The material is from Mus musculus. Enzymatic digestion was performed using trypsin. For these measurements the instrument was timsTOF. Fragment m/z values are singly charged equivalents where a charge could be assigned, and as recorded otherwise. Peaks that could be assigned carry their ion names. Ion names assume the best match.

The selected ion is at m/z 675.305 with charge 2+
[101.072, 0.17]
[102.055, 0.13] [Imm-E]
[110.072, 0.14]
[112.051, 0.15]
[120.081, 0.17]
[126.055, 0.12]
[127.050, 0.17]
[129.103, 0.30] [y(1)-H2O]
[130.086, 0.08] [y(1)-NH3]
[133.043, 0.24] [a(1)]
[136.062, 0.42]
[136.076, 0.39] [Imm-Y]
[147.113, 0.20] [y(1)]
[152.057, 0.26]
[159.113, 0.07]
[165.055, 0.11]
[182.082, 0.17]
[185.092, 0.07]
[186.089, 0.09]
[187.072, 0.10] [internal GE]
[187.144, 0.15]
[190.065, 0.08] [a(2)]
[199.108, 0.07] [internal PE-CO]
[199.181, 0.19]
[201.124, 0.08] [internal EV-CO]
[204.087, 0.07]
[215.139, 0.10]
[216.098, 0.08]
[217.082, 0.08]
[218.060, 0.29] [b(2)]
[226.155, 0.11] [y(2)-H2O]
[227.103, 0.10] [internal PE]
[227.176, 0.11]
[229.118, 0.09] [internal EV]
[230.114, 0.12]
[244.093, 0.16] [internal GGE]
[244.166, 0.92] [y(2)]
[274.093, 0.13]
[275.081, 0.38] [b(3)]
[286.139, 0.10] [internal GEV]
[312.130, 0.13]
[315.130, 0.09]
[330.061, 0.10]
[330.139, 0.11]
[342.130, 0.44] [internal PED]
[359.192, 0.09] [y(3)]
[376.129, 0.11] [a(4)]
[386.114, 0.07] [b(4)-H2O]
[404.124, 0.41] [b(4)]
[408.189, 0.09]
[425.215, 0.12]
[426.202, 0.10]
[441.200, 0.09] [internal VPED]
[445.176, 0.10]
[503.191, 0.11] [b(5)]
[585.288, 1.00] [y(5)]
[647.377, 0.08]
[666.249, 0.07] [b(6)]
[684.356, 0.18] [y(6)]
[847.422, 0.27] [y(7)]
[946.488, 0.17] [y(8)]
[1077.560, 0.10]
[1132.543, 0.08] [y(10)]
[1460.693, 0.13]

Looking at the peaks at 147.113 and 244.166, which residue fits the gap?
Between the peaks lies a gap of 97.053, matching proline (P), for which the residue mass is 97.053.

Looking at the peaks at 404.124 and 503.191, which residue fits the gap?
A difference of 99.067 is observed; it matches valine (V), residue mass 99.068.

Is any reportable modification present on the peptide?
Yes, it has carbamidomethylation on C1.

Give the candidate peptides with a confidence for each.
{"C[+57.0215]GGEVYVPEDPK": "99%"}

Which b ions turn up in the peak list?
b2, b3, b4, b5 and b6.